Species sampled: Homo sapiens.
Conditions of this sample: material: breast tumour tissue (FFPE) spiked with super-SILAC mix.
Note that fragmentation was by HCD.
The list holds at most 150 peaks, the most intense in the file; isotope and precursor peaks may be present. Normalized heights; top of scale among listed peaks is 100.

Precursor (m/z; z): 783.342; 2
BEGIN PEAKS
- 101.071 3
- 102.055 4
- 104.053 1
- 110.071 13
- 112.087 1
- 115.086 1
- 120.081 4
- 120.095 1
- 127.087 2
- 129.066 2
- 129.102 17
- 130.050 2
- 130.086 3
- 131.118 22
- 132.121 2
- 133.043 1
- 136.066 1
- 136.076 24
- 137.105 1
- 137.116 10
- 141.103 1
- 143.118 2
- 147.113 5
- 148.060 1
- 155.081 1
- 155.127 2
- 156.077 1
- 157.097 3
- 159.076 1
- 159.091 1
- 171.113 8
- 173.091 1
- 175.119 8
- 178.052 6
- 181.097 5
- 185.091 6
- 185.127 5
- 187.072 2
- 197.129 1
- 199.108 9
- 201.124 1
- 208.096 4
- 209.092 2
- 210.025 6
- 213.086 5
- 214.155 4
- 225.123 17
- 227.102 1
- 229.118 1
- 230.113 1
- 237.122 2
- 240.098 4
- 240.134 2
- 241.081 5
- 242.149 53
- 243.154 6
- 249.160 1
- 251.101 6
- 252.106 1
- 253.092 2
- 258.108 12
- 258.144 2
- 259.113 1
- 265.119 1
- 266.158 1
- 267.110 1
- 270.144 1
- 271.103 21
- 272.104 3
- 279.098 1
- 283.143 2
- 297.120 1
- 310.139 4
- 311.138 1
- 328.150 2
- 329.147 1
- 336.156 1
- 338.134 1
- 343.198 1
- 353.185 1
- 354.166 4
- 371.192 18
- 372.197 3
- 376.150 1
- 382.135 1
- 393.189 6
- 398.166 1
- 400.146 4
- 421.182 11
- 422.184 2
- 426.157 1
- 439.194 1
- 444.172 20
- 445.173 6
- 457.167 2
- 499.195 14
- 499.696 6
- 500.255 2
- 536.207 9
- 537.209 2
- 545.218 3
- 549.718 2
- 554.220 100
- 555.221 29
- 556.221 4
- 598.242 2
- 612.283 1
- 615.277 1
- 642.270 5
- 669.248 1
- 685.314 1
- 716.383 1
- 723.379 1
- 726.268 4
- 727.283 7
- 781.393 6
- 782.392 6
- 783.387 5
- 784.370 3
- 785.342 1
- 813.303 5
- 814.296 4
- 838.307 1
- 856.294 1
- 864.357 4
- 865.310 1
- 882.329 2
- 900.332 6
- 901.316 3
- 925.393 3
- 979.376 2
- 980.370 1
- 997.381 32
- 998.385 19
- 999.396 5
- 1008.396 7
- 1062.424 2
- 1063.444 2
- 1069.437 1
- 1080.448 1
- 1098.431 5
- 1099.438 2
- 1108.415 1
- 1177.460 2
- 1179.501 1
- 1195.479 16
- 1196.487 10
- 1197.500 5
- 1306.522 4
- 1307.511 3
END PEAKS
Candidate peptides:
- LQEPTPSSGDPGEHD, probability 99%
Chemical formula: C64H96N18O28
Calculated monoisotopic mass: 1564.6641 Da
Bonds covered: 12 of 14
Protein match: E3 ubiquitin/ISG15 ligase TRIM25 (TRIM25, Q14258)
Residues: 355-369
Species: Homo sapiens
Precursor neutral mass: 1564.669 Da
Order not shown by the fragments: L1-Q2, H14-D15
Explained peaks:
ion	m/z
y2+	271.103
y3+	400.146
y4+	457.167
y5+	554.220
y6+	669.248
y7+	726.268
y8+	813.303
y9+	900.332
y10+	997.381
y10++	499.195
y11+	1098.431
y11++	549.718
y12+	1195.479
y12++	598.242
b2+	242.149
b3+	371.192
y2-H2O+	253.092
y3-H2O+	382.135
y5-H2O+	536.207
y9-H2O+	882.329
y10-H2O+	979.376
y13-H2O+	1306.522
b2-NH3+	225.123
b3-H2O+	353.185
b3-NH3+	354.166
a2+	214.155
a3+	343.198
int PG-CO	127.087
int PG	155.081
int PS-CO	157.097
int GE-CO	159.076
int PT-CO	171.113
int PT-H2O	181.097
int PS	185.091
int GE	187.072
int PT	199.108
int EP-H2O	209.092
int DP	213.086
int EP	227.102
int QE-CO	230.113
int QE-H2O	240.098
int QE	258.108
int EH	267.110
int EPT-H2O	310.139
int EPT	328.150
int PSSG	329.147
int PGEH	421.182
int PSSGD	444.172
imm(Q)	101.071
imm(E)	102.055
imm(H)	110.071
b2+ 13C	243.154
int QE 13C	259.113
y2+ 13C	272.104
b3+ 13C	372.197
int PGEH 13C	422.184
int PSSGD 13C	445.173
y10++ 13C	499.696
y5-H2O+ 13C	537.209
y5+ 13C	555.221
y5+ 13C2	556.221
y10+ 13C	998.385
y10+ 13C2	999.396
y11+ 13C	1099.438
y12+ 13C	1196.487
y12+ 13C2	1197.500